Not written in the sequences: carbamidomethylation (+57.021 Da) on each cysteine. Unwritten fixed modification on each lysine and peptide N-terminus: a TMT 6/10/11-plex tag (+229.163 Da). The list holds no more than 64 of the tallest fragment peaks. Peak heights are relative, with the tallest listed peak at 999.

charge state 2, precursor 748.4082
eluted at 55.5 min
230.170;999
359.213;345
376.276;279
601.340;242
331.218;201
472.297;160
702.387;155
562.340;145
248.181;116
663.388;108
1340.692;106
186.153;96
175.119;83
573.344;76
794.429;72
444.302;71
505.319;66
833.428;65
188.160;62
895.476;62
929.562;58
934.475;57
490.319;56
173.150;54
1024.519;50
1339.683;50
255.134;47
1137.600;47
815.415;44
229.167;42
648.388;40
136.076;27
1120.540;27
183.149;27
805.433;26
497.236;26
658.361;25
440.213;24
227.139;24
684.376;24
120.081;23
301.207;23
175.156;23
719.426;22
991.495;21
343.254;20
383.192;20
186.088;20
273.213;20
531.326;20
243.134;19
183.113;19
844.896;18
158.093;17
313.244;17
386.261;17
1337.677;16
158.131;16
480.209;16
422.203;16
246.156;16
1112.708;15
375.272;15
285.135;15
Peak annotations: 230.170 (cleaved tag); 243.134 (int LE); 331.218 (a1); 359.213 (b1); 376.276 (y1); 444.302 (a2); 472.297 (b2); 505.319 (y2); 562.340 (y3); 573.344 (a3); 601.340 (b3); 663.388 (y4); 684.376 (b4-H2O); 702.387 (b4); 794.429 (y5); 805.433 (a5); 815.415 (b5-H2O); 833.428 (b5); 895.476 (y6); 934.475 (b6); 991.495 (b7); 1024.519 (y7); 1120.540 (b8); 1137.600 (y8)
Interpretation: ELETMTGEK 0.99
Mods: only the fixed ones | Formula: C58[13C]8H112N12[15N]2O22S | Share of listed intensity explained: 71% | Bonds covered: 8 of 8 | Source protein: Fatty acid-binding protein, liver (Fabp1, P12710) | Precursor neutral mass: 1494.802 Da | Order not shown by the fragments: none

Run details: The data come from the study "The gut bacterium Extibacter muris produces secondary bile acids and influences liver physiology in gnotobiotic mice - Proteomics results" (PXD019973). Derived from Mus musculus. Recorded for this sample: material: liver. The protein sample was treated with trypsin for digestion. Acquisition instrument: Q Exactive HF.